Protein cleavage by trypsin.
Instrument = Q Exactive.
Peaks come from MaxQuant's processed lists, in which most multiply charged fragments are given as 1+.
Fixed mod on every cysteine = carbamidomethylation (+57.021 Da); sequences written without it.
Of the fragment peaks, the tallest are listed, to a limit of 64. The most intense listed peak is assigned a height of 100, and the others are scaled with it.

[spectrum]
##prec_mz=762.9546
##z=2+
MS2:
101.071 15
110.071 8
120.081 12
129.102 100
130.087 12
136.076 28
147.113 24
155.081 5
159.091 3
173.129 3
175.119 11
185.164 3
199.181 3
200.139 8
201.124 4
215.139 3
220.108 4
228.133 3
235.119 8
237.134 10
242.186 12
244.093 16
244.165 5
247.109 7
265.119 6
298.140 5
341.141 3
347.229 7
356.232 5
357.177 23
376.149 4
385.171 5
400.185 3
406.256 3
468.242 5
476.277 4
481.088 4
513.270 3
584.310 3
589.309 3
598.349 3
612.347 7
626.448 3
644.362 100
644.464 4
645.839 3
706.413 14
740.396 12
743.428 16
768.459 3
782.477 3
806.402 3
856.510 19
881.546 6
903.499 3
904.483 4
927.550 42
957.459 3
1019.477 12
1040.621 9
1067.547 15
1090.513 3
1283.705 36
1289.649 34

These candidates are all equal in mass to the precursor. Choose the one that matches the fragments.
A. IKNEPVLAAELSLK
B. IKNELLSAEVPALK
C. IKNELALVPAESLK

Best fit: C
In terms of matched b and y ions, the counts are 7 for A, 8 for B and 15 for C.

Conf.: 99%
Peak labels:
y1-H2O 129.102
y1-NH3 130.087
y1 147.113
int(SL-CO) 173.129
int(SL) 201.124
b2 242.186
int(NE) 244.093
int(PAE) 298.140
y3 347.229
b3 356.232
int(NEL) 357.177
int(PAES) 385.171
b4-NH3 468.242
y4 476.277
b5 598.349
y6 644.362
y13++ 706.413
y7 743.428
b7 782.477
y8 856.510
b8 881.546
y9 927.550
y10 1040.621
y12 1283.705